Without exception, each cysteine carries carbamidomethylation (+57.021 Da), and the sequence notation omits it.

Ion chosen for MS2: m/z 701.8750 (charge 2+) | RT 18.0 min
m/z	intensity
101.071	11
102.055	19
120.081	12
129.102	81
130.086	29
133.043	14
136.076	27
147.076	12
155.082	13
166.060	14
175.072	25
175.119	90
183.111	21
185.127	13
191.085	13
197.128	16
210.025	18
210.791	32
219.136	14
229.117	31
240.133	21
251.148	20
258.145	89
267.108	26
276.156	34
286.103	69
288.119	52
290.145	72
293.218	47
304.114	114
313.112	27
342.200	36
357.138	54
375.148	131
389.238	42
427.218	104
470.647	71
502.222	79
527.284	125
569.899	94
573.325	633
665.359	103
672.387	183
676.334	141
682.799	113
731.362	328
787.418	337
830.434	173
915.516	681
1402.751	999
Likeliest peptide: SSEALKDVPSLEK
Confidence: 99%
Other contenders: none
Mods: none
Chemical formula: C60H103N15O23
Calculated mass: 1401.7351 Da
Error: +0.2 ppm
Organism: Chlamydomonas reinhardtii
Precursor neutral mass: 1401.735 Da
Matched peaks:
101.071	11	none
102.055	19	imm. E
120.081	12	none
129.102	81	y1-H2O
130.086	29	y1-NH3
133.043	14	none
136.076	27	none
147.076	12	a2
155.082	13	none
166.060	14	none
175.072	25	b2
175.119	90	none
183.111	21	none
185.127	13	int(AL)
191.085	13	none
197.128	16	int(VP)
210.025	18	none
210.791	32	none
219.136	14	none
229.117	31	none
240.133	21	none
251.148	20	none
258.145	89	y2-H2O
267.108	26	none
276.156	34	y2
286.103	69	b3-H2O
288.119	52	int(SEA)
290.145	72	none
293.218	47	none
304.114	114	b3
313.112	27	none
342.200	36	none
357.138	54	b4-H2O
375.148	131	b4
389.238	42	y3
427.218	104	int(PSLE)
470.647	71	none
502.222	79	none
527.284	125	none
569.899	94	none
573.325	633	y5
665.359	103	none
672.387	183	y6
676.334	141	none
682.799	113	none
731.362	328	b7
787.418	337	y7
830.434	173	b8
915.516	681	y8
1402.751	999	precursor

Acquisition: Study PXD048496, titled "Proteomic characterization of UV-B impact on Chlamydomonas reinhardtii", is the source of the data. The sample under study is from Chlamydomonas reinhardtii. Sample conditions: material: cells, membrane-enriched pellet; treatment: control (UV-B blocked); time: 16 h; medium: High Salt Medium. The protein sample was treated with trypsin for digestion. Note that the instrument was Q Exactive HF.